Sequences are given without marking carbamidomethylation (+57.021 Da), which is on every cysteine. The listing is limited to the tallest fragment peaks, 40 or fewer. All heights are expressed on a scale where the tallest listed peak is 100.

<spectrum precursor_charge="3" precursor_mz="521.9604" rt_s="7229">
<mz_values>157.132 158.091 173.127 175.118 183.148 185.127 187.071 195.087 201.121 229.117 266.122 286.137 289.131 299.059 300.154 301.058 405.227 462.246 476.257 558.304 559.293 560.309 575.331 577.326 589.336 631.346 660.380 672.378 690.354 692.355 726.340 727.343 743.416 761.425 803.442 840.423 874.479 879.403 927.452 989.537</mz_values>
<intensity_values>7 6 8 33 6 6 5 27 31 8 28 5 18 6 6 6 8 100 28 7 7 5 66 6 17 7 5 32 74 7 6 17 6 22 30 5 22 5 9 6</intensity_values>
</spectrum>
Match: GHAPLLTALDIGVMR, 0.99
Mods: none
Mass error: -0.6 ppm
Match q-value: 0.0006
Measured neutral mass: 1562.859 Da
Residues the ladder does not order: G1-H2, P4-L5, V13-M14
Explained peaks: {"462.246": "y4", "690.354": "y6", "575.331": "y5", "175.118": "y1", "672.378": "b7-H2O", "201.121": "internal-LD-CO", "803.442": "y7", "476.257": "b5", "266.122": "b3", "195.087": "b2", "761.425": "b8", "874.479": "y8", "289.131": "y2-NH3", "589.336": "b6", "229.117": "internal-LD", "405.227": "y3", "558.304": "y5-NH3", "157.132": "internal-AL-CO", "185.127": "internal-AL", "989.537": "b10", "300.154": "internal-ALD", "743.416": "b8-H2O", "158.091": "y1-NH3", "286.137": "internal-DIG"}

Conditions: For digestion, trypsin was used. Run on Q Exactive, fragmented with HCD.